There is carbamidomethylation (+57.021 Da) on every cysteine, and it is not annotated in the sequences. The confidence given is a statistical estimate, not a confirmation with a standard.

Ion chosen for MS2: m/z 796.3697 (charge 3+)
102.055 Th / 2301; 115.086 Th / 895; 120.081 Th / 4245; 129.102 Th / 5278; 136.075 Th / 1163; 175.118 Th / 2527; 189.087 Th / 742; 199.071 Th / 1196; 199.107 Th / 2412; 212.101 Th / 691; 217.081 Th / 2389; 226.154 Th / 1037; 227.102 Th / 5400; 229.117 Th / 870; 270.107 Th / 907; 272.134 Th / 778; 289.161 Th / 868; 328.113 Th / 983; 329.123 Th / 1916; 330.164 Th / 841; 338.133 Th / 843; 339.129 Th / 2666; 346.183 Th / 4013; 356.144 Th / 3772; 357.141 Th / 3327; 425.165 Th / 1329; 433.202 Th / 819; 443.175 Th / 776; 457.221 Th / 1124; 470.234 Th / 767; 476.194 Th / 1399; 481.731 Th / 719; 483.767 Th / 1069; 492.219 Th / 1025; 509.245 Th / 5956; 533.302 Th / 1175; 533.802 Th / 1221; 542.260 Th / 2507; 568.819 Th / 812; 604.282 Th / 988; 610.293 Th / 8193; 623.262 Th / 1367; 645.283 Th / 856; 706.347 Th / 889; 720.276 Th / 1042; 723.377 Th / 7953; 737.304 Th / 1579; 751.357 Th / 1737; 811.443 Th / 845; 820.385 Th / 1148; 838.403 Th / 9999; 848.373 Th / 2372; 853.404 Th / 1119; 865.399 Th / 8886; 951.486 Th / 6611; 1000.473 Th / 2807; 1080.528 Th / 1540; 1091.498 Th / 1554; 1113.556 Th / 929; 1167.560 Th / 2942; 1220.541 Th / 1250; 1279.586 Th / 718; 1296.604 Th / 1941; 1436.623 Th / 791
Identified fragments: y1 = 175.118, y2 = 289.161, y3 = 346.183, y4 = 509.245, y5 = 610.293, y6 = 723.377, y7 = 838.403, y8 = 951.486, y9 = 1080.528, y10 = 1167.560, y11 = 1296.604, b4 = 457.221, b4 2+ = 229.117, b6 = 751.357, b7 = 865.399, b7 2+ = 433.202, b8 2+ = 481.731, b9 = 1091.498, b10 = 1220.541, b12 = 1436.623, y2-NH3 = 272.134, y4-NH3 = 492.219, y6-NH3 = 706.347, y7-H2O = 820.385, y11-NH3 = 1279.586, b7-NH3 = 848.373, b11-H2O 2+ = 645.283, internal ES-CO = 189.087, internal ES-H2O = 199.071, internal PE-CO = 199.107, internal NP = 212.101, internal ES = 217.081, internal PE = 227.102, internal SEL = 330.164, internal PEE-H2O = 338.133, internal PEE = 356.144, internal PEES = 443.175, imm. E = 102.055, imm. F = 120.081, imm. Y = 136.075
Best candidate: [+43.0058]-KPGMFFNPEESELDLTYGNR
Match confidence: very strong
Mods: carbamylation on the N-terminus; Chemical formula: C105H155N27O35S; Error: -1.1 ppm; Explained intensity: 73%; Species: Homo sapiens

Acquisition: The sample was prepared from Homo sapiens. Experimental condition: run type: fraction series; strain: MHCC97H; material: cells; health: hepatocellular carcinoma; method: Q Exactive, data-dependent LC-MS/MS. Fragmentation by HCD.